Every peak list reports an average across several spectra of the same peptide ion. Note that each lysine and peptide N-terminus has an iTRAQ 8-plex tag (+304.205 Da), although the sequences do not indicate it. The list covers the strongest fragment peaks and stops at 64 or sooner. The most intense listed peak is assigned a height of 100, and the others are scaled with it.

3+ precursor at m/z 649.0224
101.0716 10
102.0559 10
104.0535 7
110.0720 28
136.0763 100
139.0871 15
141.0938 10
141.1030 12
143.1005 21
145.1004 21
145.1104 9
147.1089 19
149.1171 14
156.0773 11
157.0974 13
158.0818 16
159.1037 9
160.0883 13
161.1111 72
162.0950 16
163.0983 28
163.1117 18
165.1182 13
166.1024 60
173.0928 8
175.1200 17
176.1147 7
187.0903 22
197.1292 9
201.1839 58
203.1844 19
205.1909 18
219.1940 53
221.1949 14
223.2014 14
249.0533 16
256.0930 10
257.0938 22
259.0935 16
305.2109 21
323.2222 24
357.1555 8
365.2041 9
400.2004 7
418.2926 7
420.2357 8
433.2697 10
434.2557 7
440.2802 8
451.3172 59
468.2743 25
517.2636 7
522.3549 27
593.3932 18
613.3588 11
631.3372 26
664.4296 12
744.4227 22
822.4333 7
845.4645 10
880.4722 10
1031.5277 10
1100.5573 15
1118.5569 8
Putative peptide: YYITADSYAAAK 0.99
Modified residues: only the fixed ones; Formula: C76[13C]14H137N19[15N]2O26; Calculated monoisotopic mass: 1944.0454 Da; Matched intensity: 28%; Cleavages seen: 10 of 11; Organism: Escherichia coli; Residues the ladder does not order: A5-D6
Interpreted peaks: 136.08 imm. Y; 305.21 tag ion; 440.28 a1; 451.32 y1; 468.27 b1; 522.35 y2; 593.39 y3; 631.34 b2; 664.43 y4; 744.42 b3; 845.46 b4; 1031.53 b6; 1118.56 b7

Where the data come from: The sample originates from Escherichia coli. Fragmentation technique: HCD.